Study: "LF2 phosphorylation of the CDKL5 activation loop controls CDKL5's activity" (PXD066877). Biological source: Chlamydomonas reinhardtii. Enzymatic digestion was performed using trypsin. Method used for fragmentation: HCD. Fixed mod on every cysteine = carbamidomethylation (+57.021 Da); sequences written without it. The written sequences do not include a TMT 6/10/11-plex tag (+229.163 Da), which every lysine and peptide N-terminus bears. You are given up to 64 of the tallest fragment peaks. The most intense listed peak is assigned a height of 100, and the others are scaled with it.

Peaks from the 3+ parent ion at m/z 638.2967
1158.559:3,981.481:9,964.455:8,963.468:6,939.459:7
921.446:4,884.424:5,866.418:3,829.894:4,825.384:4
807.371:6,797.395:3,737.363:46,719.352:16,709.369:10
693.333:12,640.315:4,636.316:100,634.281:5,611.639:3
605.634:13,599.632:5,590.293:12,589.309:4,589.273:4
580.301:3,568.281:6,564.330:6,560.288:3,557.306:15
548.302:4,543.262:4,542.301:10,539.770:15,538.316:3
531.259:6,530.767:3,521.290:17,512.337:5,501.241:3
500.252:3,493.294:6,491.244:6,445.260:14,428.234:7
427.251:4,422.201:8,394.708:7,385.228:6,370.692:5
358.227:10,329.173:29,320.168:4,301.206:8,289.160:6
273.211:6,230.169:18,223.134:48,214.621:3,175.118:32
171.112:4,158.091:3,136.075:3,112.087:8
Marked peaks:
175.118: y1 +R
445.260: y4 +GGR
223.134: y4(2+)
560.288: y5 +D
329.173: y6(2+) +P
301.206: b1 +A
358.227: b2 +G
521.290: b3 +Y
636.316: b4 +D
737.363: b5 +T
158.091: y1-17
427.251: y4-18
428.234: y4-17
214.621: y4-17(2+)
543.262: y5-17
640.315: y6-17
320.168: y6-18(2+)
370.692: y7-98(2+)
797.395: y8-98
884.424: y9-98
981.481: y10-98
491.244: y10-98(2+)
539.770: y11-98(2+)
590.293: y12-98(2+)
719.352: b5-18
1158.559: b10-98
273.211: a1
493.294: a3
709.369: a5
605.634: prec-98(3+)
112.087: R-17 immonium
136.075: Y immonium
230.169: whole tag
Plausible peptides:
  AGYDTPPSGT[+79.9663]PDGGRR (0.95)
  AGYDTPPS[+79.9663]GTPDGGRR (0.05)
PTMs: phosphorylation on T10
Calculated monoisotopic mass: 1911.8679 Da
Error: +0.2 ppm
Share of listed intensity explained: 73%
Bonds covered: 9 of 15
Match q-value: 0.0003
Organism: Chlamydomonas reinhardtii
Precursor neutral mass: 1911.868 Da